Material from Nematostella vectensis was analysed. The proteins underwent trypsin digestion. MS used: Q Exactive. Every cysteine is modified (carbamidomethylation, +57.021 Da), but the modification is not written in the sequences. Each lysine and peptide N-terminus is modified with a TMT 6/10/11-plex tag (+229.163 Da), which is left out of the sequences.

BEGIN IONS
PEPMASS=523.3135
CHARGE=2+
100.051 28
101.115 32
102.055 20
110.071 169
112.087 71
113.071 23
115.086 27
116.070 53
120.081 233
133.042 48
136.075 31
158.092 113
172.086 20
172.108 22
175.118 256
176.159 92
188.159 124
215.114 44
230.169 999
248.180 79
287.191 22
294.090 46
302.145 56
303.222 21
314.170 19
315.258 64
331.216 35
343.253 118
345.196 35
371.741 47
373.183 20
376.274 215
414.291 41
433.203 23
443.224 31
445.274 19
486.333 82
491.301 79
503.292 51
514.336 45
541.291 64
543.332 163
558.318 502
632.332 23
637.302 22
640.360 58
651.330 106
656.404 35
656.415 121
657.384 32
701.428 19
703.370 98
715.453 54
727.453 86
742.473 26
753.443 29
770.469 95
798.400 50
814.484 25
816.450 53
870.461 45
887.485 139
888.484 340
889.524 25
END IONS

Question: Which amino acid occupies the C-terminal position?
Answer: Arginine, R.

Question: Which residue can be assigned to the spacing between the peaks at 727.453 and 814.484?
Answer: Difference 87.031, in line with serine (S) (residue mass 87.032).

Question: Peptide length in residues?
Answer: 8 residues long.

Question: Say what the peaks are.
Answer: 102.055 imm E; 112.087 imm R-NH3; 158.092 y1-NH3+; 175.118 y1+; 215.114 y2-NH3+; 230.169 intact tag; 302.145 y3-NH3+; 314.170 internal AEL; 315.258 a1+; 343.253 b1+; 373.183 y4-NH3+; 414.291 b2+; 503.292 y5+; 543.332 b3+; 632.332 y6+; 656.415 b4+; 703.370 y7+; 727.453 b5+; 814.484 b6+

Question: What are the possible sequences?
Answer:
* LAELASGR 0.99